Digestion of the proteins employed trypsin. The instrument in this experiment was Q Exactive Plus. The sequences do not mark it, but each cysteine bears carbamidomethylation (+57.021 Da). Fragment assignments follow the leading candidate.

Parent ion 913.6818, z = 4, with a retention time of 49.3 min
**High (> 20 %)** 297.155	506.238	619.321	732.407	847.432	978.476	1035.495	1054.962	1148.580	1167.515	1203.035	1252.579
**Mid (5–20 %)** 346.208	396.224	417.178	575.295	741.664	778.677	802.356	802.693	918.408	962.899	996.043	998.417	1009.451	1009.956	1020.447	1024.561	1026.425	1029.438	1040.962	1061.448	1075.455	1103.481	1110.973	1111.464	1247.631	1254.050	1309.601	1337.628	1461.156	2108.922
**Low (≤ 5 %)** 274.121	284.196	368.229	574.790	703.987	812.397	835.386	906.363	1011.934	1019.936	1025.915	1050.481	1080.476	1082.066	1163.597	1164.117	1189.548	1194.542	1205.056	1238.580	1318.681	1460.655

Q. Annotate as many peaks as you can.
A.
346.208 y3
506.238 y4
619.321 y5
732.407 y6
847.432 y7
978.476 y8
1035.495 y9
1148.580 y10
574.790 y10²⁺
1247.631 y11
1318.681 y12
284.196 b3
1029.438 b9
918.408 b16²⁺
998.417 b17²⁺
2108.922 b18
1054.962 b18²⁺
1103.481 b19²⁺
1167.515 b20²⁺
778.677 b20³⁺
1203.035 b21²⁺
802.356 b21³⁺
1252.579 b22²⁺
835.386 b22³⁺
1337.628 b24²⁺
1460.655 b26²⁺
274.121 CI internal
297.155 PQA internal
396.224 PQAV internal
417.178 LGMD internal
802.693 b21³⁺ M+1

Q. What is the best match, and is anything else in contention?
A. AIVDCGFEHPSEVQHECIPQAVLGMDILCQAK (99%)

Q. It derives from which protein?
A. RNA helicase (NEZAVI_LOCUS510, A0A9P0H0V9), residues 57 to 88.